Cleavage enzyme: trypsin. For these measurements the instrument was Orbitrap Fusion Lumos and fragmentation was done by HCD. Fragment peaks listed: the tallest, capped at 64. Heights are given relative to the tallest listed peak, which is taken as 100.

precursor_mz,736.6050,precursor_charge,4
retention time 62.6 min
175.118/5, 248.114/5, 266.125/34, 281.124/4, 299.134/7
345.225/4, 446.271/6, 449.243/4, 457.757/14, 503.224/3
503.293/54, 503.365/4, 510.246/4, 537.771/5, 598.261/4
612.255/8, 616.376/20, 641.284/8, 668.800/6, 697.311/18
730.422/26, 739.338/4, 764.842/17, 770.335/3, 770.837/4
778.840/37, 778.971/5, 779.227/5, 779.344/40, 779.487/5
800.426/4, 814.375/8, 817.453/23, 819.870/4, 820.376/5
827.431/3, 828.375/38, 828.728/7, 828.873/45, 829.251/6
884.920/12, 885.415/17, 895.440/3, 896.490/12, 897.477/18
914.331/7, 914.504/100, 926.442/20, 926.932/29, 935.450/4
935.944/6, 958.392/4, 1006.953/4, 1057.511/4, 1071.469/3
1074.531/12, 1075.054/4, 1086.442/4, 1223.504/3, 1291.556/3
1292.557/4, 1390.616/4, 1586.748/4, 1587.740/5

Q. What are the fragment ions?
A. 175.118 = y1, 248.114 = b3-H2O, 266.125 = b3, 281.124 = int PSN-H2O, 299.134 = int PSN, 345.225 = y3, 446.271 = y4, 449.243 = y9-NH3^2, 457.757 = y9^2, 503.293 = y5, 510.246 = b5, 537.771 = y10^2, 612.255 = b10^2, 616.376 = y6, 668.800 = b11^2, 697.311 = b12^2, 730.422 = y7, 770.335 = b13-NH3^2, 770.837 = b13-NH3^2 M+1, 778.840 = b13^2, 779.344 = b13^2 M+1, 800.426 = y8-NH3, 814.375 = b21^3, 817.453 = y8, 819.870 = b14-NH3^2, 820.376 = b14-NH3^2 M+1, 828.375 = b14^2, 828.873 = b14^2 M+1, 884.920 = b15^2, 885.415 = b15^2 M+1, 896.490 = y9-H2O, 897.477 = y9-NH3, 914.504 = y9, 926.442 = b16-H2O^2, 926.932 = b16-NH3^2, 935.450 = b16^2, 935.944 = b16^2 M+1, 1006.953 = b17-NH3^2, 1057.511 = y10-NH3, 1074.531 = y10, 1086.442 = b9, 1223.504 = b10

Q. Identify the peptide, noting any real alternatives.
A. AGHPFM(+15.99)WNEHLGYVLTC(+57.02)PSNLGTGLR - highly likely

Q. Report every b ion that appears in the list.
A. b3, b5, b9, b10, b11, b12, b13, b14, b15, b16 and b21.

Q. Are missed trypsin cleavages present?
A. No missed cleavages.

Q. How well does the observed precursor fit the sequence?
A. The calculated m/z equals 736.6062; accordingly, the error equals -1.6 ppm.